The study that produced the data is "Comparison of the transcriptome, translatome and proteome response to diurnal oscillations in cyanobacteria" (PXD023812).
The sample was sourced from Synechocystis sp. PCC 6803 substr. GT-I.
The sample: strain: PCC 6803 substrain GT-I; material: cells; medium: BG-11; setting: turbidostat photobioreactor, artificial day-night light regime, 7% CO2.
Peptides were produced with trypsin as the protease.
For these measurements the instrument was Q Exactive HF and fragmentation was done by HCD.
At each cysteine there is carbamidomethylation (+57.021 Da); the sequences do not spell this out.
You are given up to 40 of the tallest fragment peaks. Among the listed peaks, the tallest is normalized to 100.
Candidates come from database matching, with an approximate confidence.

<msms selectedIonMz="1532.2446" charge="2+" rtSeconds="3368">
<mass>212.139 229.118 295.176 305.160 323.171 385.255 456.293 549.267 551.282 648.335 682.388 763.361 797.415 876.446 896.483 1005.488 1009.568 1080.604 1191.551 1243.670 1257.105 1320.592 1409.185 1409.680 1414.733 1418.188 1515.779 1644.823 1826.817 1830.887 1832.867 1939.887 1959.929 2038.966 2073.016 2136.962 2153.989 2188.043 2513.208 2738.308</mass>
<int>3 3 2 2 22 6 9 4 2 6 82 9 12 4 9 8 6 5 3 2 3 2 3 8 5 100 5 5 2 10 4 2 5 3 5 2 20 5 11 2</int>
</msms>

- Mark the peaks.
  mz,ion
1418.19,y26^2
682.39,y6
323.17,int. PPQ
797.42,y7
2513.21,y23
1830.89,y17
456.29,y4
896.48,y8
1409.68,y26-NH3^2
385.26,y3
648.34,b6
1009.57,y9
2073.02,y19
1515.78,y14
2188.04,y20
1414.73,y13
1644.82,y15
1959.93,y18
1080.60,y10
876.45,b8
549.27,int. PPQPE
1409.19,y26-H2O^2
229.12,b2
1257.11,y23^2
1243.67,y11
2738.31,y25
551.28,b5

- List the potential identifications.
  EVPPQPEVDLEGEETGNYAIVDPEAPLR (secure)